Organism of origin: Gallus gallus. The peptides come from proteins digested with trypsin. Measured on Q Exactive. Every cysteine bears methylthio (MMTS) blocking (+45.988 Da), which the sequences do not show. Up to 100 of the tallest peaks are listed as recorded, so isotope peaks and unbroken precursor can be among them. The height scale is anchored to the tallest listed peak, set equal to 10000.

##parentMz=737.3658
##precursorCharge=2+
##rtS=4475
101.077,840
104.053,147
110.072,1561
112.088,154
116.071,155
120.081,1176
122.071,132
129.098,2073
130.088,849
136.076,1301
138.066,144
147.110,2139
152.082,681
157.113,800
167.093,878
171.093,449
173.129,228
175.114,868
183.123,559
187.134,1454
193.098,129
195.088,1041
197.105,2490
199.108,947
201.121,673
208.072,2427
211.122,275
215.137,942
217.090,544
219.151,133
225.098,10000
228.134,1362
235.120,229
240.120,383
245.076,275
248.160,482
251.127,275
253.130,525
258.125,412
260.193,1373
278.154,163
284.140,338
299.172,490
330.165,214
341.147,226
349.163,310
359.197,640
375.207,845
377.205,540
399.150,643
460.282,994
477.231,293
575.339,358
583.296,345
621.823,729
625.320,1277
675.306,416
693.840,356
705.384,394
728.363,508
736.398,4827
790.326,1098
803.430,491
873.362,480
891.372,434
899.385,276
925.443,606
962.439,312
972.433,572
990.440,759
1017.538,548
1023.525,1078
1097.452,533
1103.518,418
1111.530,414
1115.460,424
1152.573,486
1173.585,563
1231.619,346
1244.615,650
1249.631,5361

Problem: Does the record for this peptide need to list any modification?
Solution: No modifications to list.

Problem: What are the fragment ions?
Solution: 147.110 is y1, 260.193 is y2, 575.339 is y5, 1023.525 is y9, 1152.573 is y10, 1249.631 is y11, 625.320 is y11^2+, 693.840 is y12^2+, 225.098 is b2, 899.385 is b8, 1115.460 is b10, 130.088 is y1-NH3, 1231.619 is y11-H2O, 1097.452 is b10-H2O, 197.105 is a2, 728.363 is parent-H2O^2+, 173.129 is internal TV-CO, 201.121 is internal TV, 235.120 is internal HP, 330.165 is internal LDT, 399.150 is internal PEGD, 110.072 is immonium H, 136.076 is immonium Y

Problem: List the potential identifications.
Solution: SHPEGDYLDTVIK
Certainty: 99%
Alternative assignments: none in contention

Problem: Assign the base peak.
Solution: It is b2 at m/z 225.098: the first 2 residues (SH), charge 1+.